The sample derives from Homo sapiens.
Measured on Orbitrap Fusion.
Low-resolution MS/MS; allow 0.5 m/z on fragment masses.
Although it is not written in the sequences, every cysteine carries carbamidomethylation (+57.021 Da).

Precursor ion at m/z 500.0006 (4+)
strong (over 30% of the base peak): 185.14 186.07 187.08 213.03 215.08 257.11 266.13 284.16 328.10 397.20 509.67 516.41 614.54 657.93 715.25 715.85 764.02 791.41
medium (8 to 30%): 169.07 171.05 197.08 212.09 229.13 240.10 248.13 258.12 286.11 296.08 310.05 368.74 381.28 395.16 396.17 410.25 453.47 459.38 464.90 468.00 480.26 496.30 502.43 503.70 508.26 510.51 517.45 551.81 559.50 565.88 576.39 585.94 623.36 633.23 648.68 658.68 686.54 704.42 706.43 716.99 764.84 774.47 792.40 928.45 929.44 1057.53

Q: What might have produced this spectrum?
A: GGAAVDPDSGLEHSAHVLEK(+8)
Posterior probability: 99%

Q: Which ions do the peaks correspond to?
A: b(3) at 186.07 | a(4) at 229.13 | b(4) at 257.11 | y(2) at 284.16 | y(7)(2+) at 396.17 | y(3) at 397.20 | y(8)(2+) at 464.90 | y(4) at 496.30 | y(14)(3+) at 509.67 | y(10)(2+) at 585.94 | y(11)(2+) at 614.54 | y(5) at 633.23 | y(12)(2+) at 657.93 | y(6) at 704.42 | y(13)(2+) at 715.85 | y(14)(2+) at 764.02 | y(7) at 791.41 | y(7) 13C at 792.40 | y(8) at 928.45 | y(8) 13C at 929.44 | y(9) at 1057.53

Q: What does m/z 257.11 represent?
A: m/z: 257.11 | Ion: b(4) | Description: the first 4 residues (GGAA), charge 1+

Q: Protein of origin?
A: Poly [ADP-ribose] polymerase 1 (PARP1, P09874), residues 529 to 548.

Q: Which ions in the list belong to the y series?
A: y2, y3, y4, y5, y6, y7, y8, y9, y10, y11, y12, y13 and y14.

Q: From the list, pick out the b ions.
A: b3 and b4.